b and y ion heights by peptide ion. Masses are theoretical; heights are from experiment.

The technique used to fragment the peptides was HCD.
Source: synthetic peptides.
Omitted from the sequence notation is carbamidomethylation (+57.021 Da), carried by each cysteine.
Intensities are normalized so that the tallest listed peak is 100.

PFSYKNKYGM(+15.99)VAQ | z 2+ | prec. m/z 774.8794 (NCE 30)
147.0764 89 y1
218.1135 65 y2
245.1284 100 b2
317.1819 20 y3
332.1605 81 b3
495.2238 21 b4
616.7921 31 b10^2+
623.3188 22 b5
652.8188 83 y11^2+
666.3263 38 b11^2+
701.8448 74 b12^2+
726.3530 29 y12^2+
737.3617 16 b6
812.3971 18 y7
865.4567 15 b7
926.4400 35 y8
1028.5200 15 b8
1054.5350 31 y9
1217.5983 15 y10
1304.6304 30 y11

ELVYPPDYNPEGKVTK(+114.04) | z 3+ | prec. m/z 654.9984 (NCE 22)
243.1339 9 b2
261.1557 2 y1
342.2024 9 b3
362.2034 2 y2
436.7455 9 y7^2+
493.7669 1 y8^2+
505.2657 3 b4
646.3882 2 y5
681.3384 7 y11^2+
729.8648 100 y12^2+
811.3965 28 y13^2+
814.3981 1 b7
860.9307 7 y14^2+
872.4836 9 y7
977.4615 2 b8
1091.5044 2 b9

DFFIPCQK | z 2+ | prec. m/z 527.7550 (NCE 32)
263.1026 42 b2
266.6310 2 y4^2+
275.1714 8 y2
410.1711 12 b3
435.2020 9 y3
532.2548 100 y4
645.3389 18 y5
792.4073 14 y6

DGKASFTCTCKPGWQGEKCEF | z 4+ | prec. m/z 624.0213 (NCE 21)
166.0863 45 y1
301.1506 6 b3
303.6477 3 b6^2+
354.1716 30 b7^2+
372.1878 6 b4
385.1629 11 y6^2+
434.1869 13 b8^2+
449.1922 10 y7^2+
459.2198 6 b5
484.7108 6 b9^2+
532.9026 13 b14^3+
542.9062 13 y13^3+
575.5888 8 b15^3+
583.2545 6 y4
594.5960 6 b16^3+
596.2497 38 y14^3+
606.2882 42 b6
619.2690 15 y10^2+
628.7736 4 b11^2+
629.9323 18 y15^3+
683.3165 6 y11^2+
705.8107 11 b13^2+
707.3359 25 b7
712.2971 7 y5
763.3318 42 y12^2+
769.3185 75 y6
776.6663 86 b20^3+
798.8503 38 b14^2+
813.8556 100 y13^2+
862.8796 6 b15^2+
867.3665 10 b8
893.8709 44 y14^2+
897.3771 6 y7

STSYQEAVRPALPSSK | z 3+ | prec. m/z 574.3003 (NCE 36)
147.1128 28 y1
161.0921 68 y3^2+
189.0870 40 b2
234.1448 49 y2
321.1768 17 y3
418.2296 100 y4
428.2560 5 y8^2+
477.7902 3 y9^2+
513.3087 24 y10^2+
531.3137 10 y5
577.8300 37 y11^2+
641.8593 50 y12^2+
699.4036 22 y7
723.3910 29 y13^2+
766.9070 47 y14^2+
817.4308 2 y15^2+
855.5047 17 y8
954.5731 14 y9
1025.6102 24 y10
1154.6528 30 y11
1282.7114 13 y12